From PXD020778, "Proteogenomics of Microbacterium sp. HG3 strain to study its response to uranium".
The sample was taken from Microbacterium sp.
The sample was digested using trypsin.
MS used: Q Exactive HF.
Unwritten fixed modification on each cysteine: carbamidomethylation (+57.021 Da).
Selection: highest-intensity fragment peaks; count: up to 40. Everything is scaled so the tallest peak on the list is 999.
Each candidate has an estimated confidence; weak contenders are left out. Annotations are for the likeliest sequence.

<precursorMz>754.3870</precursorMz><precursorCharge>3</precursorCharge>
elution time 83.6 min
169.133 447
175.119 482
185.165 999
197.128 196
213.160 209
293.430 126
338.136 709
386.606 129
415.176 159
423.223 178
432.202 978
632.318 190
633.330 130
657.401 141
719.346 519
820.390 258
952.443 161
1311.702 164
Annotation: 175.12 -> y1 +R, 432.20 -> y3 +PC, 632.32 -> y5 +SI, 719.35 -> y6 +S, 820.39 -> y7 +T, 213.16 -> b2 +LV, 415.18 -> y3-NH3, 185.17 -> a2
Candidates:
1. LVGSIVGHLAAYEMTSSIPCR, 90%
Modified residues: only the fixed ones | Formula: C98H161N27O30S2 | Calculated monoisotopic mass: 2260.1344 Da | Precursor mass error: +2.1 ppm | Intensity explained: 61% | Cleavages seen: 6 of 20 | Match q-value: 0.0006 | Observed mass: 2260.139 Da | Stretches of unproven order: L1-V2, G3-M14, S17-I18, P19-C20